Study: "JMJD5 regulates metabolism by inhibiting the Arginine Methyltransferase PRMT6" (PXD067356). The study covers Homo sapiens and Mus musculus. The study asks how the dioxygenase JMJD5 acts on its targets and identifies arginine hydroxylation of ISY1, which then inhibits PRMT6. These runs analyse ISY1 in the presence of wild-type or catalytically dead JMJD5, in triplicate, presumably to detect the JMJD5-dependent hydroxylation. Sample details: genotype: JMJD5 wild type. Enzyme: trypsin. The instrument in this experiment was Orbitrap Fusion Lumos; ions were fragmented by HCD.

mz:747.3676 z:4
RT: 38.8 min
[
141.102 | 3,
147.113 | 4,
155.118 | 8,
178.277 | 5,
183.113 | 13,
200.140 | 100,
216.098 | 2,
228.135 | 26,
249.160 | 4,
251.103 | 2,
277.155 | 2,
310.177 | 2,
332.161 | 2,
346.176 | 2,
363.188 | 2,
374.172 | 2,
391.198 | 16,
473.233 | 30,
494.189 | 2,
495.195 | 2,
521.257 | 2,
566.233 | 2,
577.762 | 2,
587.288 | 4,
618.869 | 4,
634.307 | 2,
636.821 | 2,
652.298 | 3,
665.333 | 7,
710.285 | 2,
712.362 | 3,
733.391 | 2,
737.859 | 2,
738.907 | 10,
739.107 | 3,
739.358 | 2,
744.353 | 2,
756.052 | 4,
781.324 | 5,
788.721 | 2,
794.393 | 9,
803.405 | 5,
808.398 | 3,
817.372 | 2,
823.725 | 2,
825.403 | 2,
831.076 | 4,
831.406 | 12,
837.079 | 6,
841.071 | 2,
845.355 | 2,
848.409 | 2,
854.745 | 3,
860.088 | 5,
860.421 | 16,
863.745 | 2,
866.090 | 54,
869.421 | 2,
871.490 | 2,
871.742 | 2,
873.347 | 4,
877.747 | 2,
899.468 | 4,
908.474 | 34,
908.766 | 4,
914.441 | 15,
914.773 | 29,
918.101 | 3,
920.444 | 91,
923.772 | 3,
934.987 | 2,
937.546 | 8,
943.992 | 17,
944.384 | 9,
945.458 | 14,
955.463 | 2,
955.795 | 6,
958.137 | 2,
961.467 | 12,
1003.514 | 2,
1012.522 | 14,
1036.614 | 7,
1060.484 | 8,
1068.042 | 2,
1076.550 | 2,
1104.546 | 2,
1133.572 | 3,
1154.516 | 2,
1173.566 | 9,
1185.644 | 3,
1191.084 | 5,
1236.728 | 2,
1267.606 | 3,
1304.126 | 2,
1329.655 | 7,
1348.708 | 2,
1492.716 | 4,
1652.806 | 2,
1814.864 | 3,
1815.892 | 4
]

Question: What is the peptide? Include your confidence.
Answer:
1) NLYSQDNQHAPLLYGVLDHRMGTSEK: 0.99

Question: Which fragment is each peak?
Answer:
m/z 200.140: a2
m/z 920.444: y24+++
m/z 866.090: y23+++
m/z 908.474: y16++
m/z 473.233: y8++
m/z 228.135: b2
m/z 943.992: y17++
m/z 391.198: b3
m/z 1012.522: y18++
m/z 945.458: y8
m/z 1173.566: y10
m/z 794.393: y21+++
m/z 1060.484: y9
m/z 665.333: y12++
m/z 1329.655: y12
m/z 837.079: y22+++
m/z 803.405: y14++
m/z 1191.084: y21++
m/z 756.052: y20+++
m/z 1492.716: y13
m/z 249.160: int. LY-CO
m/z 587.288: y10++
m/z 147.113: y1
m/z 899.468: y16-H2O++
m/z 1133.572: y20++
m/z 652.298: y6
m/z 808.398: y7
m/z 374.172: b3-NH3
m/z 934.987: y17-H2O++
m/z 1076.550: y19++
m/z 739.358: b13-NH3++
m/z 737.859: y13-H2O++
m/z 636.821: y11++
m/z 277.155: int. LY
m/z 958.137: y25+++
m/z 216.098: int. SQ
m/z 521.257: y5
m/z 1068.042: y19-NH3++
m/z 363.188: y3
m/z 1304.126: b23-NH3++
m/z 251.103: int. YS
m/z 495.195: int. DNQH
m/z 494.189: int. YSQD
m/z 1003.514: y18-H2O++

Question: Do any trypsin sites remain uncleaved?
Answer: Uncut after R20; total 1.

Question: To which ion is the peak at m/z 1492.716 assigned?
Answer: m/z 1492.716 corresponds to y13, i.e. the last 13 residues (YGVLDHRMGTSEK), charge 1+.